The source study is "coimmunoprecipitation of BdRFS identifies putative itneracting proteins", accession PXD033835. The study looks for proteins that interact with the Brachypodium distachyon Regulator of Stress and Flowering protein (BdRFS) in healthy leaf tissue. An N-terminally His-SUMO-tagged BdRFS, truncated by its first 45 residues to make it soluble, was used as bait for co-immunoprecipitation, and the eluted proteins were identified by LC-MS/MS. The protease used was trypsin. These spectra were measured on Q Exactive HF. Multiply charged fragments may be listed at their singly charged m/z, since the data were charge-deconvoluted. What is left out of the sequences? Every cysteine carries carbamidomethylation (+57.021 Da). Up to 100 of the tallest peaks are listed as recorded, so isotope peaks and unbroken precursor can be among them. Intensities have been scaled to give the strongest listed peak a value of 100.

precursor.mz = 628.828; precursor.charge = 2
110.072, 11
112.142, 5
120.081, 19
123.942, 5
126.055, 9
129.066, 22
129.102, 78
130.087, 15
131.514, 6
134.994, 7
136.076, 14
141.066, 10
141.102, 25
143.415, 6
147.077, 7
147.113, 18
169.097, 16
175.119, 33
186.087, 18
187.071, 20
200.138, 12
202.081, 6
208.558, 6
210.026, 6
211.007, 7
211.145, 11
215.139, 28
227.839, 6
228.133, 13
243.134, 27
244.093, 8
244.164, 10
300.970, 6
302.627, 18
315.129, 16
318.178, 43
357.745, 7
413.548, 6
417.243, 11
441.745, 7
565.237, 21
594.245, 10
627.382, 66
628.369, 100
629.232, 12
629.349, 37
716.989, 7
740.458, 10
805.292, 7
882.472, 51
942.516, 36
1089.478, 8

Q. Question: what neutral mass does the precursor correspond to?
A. 1255.641 Da, i.e. (m/z − 1.00728) × 2.

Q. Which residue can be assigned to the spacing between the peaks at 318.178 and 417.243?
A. The separation is 99.065, consistent with valine (V) at residue mass 99.068.

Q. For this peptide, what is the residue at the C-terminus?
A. Lysine, i.e. K.

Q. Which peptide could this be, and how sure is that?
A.
* AGGEDSLPLVGNK	99%

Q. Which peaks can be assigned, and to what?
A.
- 129.066: b2
- 129.102: y1-H2O
- 130.087: y1-NH3
- 147.113: y1
- 186.087: b3
- 244.093: internal GGE
- 315.129: b4
- 318.178: y3
- 417.243: y4
- 740.458: y7
- 942.516: y9

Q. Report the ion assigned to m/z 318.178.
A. Ion: y3. m/z: 318.178. Corresponds to the last 3 residues (GNK), charge 1+.

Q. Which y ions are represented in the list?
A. y1, y3, y4, y7 and y9.